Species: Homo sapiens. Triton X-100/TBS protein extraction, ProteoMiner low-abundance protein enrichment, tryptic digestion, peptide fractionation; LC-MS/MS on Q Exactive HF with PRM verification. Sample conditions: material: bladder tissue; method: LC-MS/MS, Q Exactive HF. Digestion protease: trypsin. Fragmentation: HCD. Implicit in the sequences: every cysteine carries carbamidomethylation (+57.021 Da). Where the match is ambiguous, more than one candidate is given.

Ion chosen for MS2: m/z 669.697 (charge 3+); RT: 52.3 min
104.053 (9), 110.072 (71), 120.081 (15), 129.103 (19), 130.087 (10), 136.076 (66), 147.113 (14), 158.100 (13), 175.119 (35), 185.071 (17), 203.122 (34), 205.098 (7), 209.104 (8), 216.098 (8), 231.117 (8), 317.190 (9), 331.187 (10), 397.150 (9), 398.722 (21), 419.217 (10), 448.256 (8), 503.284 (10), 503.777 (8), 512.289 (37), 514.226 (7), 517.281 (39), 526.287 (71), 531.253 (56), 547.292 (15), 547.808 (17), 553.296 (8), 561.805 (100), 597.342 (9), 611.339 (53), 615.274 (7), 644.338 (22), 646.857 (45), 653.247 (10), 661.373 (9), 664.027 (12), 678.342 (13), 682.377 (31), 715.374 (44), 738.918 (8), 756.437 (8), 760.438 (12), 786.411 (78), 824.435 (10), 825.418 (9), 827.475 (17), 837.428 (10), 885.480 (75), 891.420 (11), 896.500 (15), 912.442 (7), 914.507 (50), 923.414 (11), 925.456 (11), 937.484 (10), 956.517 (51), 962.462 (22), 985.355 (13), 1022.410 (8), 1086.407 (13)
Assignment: RALSLSQASHAVAALPSGDR
Probability correct: 99%
Could also be: none close
PTMs: none | Chemical formula: C84H143N29O28 | Calculated monoisotopic mass: 2006.0657 Da | Share of listed intensity explained: 64% | Cleavages seen: 10 of 19 | Taxon: Homo sapiens | Neutral mass: 2006.069 Da
Marked peaks: b_11^2 561.805, y_8 786.411, y_9 885.480, b_10^2 526.287, imm H 110.072, y_5 531.253, b_12^2 611.339, y_10 956.517, b_9 914.507, b_13^2 646.857, y_7 715.374, b_10-H2O^2 517.281, y_1 175.119, b_14^2 682.377, y_6 644.338, b_8 827.475, y_11^2 547.292, b_9-H2O 896.500, prec-NH3^3 664.027, y_17-NH3^2 825.418, internal-HA 209.104, b_7 756.437, internal-SQ 216.098, b_15^2 738.918, b_11-NH3^2 553.296, y_5-NH3 514.226